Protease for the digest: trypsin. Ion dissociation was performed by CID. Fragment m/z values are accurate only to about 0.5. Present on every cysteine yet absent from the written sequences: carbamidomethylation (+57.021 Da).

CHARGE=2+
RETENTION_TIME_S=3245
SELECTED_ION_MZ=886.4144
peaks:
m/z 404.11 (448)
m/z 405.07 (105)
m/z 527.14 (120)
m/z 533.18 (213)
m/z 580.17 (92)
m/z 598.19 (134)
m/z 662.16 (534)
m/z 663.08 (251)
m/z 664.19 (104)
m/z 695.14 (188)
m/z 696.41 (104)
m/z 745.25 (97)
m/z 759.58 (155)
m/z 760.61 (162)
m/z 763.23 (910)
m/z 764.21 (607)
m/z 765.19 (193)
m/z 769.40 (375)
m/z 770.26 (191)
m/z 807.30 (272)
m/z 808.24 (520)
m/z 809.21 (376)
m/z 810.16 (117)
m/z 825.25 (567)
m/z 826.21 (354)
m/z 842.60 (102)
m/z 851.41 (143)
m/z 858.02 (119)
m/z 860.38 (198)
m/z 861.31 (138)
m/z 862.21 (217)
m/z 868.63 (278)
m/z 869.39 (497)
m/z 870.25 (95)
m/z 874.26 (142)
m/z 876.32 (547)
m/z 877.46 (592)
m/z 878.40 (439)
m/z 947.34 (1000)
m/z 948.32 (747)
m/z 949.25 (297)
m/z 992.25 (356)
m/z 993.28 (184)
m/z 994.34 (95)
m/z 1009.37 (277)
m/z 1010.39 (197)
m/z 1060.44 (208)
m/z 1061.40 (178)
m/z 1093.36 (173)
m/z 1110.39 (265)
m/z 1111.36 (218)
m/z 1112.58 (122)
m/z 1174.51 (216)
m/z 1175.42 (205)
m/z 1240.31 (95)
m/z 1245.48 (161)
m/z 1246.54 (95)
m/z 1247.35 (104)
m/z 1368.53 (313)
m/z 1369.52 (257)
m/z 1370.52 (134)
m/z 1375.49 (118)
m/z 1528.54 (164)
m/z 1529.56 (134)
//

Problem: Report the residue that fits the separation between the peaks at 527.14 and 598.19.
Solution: The gap equals 71.05 and corresponds to alanine (A), which has a residue mass of 71.04.

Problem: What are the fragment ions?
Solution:
- 404.11: y3
- 533.18: y4
- 662.16: y5
- 763.23: y6
- 876.32: y7
- 947.34: y8
- 1060.44: y9
- 1174.51: y10
- 1245.48: y11
- 769.40: y13^2+
- 527.14: b4
- 598.19: b5
- 825.25: b7
- 1009.37: b9
- 1110.39: b10
- 1368.53: b12
- 1528.54: b13
- 745.25: y6-H2O
- 580.17: b5-H2O
- 695.14: b6-NH3
- 807.30: b7-H2O
- 808.24: b7-NH3
- 1093.36: b10-NH3
- 877.46: prec-H2O^2+
- 405.07: y3 M+1
- 663.08: y5 M+1
- 826.21: b7 M+1
- 948.32: y8 M+1
- 1010.39: b9 M+1
- 1061.40: y9 M+1
- 1111.36: b10 M+1
- 1246.54: y11 M+1
- 1369.52: b12 M+1
- 1529.56: b13 M+1

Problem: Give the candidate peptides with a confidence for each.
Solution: SFYEANLALTEECPK
P(correct): 99%

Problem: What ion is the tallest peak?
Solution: Ion: y8. m/z: 947.34. Corresponds to the last 8 residues (ALTEECPK), charge 1+.

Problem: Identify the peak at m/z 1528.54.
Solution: The peak at m/z 1528.54 comes from b13, that is, the first 13 residues (SFYEANLALTEEC), charge 1+.

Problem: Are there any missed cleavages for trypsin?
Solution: Zero.